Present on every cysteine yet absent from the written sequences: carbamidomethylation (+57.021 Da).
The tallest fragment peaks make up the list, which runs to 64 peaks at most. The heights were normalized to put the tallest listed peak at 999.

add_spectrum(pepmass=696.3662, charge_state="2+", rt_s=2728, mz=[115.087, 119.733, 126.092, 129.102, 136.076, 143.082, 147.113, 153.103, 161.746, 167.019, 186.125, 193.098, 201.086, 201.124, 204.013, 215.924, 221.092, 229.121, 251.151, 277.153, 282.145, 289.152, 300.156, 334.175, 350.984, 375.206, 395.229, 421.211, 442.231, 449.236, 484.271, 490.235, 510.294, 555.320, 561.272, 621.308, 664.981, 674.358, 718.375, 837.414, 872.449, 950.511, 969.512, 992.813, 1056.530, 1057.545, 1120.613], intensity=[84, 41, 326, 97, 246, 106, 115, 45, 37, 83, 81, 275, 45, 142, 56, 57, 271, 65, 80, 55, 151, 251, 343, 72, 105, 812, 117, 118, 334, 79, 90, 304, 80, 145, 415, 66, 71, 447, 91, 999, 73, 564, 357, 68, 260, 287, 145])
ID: AAEK(ac)LYLADPMK (confidence 0.95)
Modifications: acetylation on K4 | Formula: C63H102N14O19S | Theoretical neutral mass: 1390.7166 Da | Precursor mass error: +0.9 ppm | Cleavages seen: 9 of 11 | Protein match: Signal recognition particle 9 kDa protein (SRP9, P49458) | Protein's organism: Homo sapiens | Observed mass: 1390.718 Da | Order not shown by the fragments: P10-M11
Peak identities: y1 (147.113), y3 (375.206), y4 (490.235), y5 (561.272), y6 (674.358), y7 (837.414), y8 (950.511), y9 (1120.613), b2 (143.082), b4 (442.231), b5 (555.320), b6 (718.375), y1-18 (129.102), a2 (115.087), int(AE) (201.086), int(EK(ac)-18) (282.145), int(EK(ac)) (300.156), imm. K(ac)-17 (126.092), imm. Y (136.076)

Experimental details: Sample species: Homo sapiens. Proteolytic enzyme: trypsin. Fragment ions were generated by HCD.